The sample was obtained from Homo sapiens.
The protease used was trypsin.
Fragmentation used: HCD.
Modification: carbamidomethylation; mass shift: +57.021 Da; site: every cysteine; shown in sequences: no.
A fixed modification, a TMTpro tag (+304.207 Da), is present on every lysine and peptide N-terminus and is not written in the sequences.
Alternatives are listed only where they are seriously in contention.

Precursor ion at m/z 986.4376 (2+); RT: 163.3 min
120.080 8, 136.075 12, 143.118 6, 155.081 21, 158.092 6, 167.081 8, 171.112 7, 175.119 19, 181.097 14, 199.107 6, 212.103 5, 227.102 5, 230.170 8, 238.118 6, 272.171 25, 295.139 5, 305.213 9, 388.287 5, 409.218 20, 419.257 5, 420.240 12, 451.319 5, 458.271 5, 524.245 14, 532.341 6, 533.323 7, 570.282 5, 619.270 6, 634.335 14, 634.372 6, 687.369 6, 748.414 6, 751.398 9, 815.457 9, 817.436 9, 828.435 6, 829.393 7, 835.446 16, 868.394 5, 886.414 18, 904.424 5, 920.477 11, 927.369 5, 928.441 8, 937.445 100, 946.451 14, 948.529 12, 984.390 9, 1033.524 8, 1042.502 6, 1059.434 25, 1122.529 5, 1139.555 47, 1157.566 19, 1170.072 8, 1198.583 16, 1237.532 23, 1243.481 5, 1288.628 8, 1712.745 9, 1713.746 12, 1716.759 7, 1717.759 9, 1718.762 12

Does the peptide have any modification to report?
Yes, it is modified: phosphorylation on S5.

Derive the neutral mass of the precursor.
Taking the proton mass 1.00728 off the m/z and then multiplying by 2 gives 1970.861 Da.

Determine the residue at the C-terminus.
R, that is, arginine.

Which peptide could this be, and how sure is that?
1. GGLVS(ph)DAYGEDDFSR | confident

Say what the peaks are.
120.080 is imm F; 136.075 is imm Y; 158.092 is y1-17; 175.119 is y1; 305.213 is whole tag; 409.218 is y3; 419.257 is b2; 524.245 is y4; 532.341 is b3; 815.457 is b6-98; 937.445 is precursor-98^2; 1059.434 is y9; 1243.481 is y11-98

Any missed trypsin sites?
Zero.

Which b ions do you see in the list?
b2 and b3.